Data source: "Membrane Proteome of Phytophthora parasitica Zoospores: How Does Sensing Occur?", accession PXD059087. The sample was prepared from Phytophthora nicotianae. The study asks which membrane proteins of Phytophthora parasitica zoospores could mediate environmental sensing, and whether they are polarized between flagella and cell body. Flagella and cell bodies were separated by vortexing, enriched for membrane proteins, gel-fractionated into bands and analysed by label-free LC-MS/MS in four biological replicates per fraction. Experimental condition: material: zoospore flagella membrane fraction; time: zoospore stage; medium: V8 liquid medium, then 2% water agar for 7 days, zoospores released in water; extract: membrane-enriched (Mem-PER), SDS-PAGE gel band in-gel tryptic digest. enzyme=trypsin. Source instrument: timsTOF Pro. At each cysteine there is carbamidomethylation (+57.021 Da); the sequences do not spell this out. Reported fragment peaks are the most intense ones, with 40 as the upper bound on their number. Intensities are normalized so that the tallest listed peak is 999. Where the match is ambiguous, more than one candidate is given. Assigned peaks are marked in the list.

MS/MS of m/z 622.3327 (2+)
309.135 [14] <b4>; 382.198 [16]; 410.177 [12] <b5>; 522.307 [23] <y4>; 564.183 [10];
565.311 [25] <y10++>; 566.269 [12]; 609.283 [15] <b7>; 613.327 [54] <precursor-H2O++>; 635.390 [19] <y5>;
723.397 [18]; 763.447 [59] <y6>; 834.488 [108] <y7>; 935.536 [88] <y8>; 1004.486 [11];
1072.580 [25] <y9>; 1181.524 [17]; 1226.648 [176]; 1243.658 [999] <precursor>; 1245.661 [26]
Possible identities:
* GGGHTAQIYAIR (prob. 0.99)
Modified residues: none | Elemental formula: C54H86N18O16 | Theoretical neutral mass: 1242.6469 Da | Precursor error: +3.2 ppm | Share of listed intensity explained: 83% | Cleavages seen: 7 of 11 | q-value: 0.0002 | Observed mass: 1242.651 Da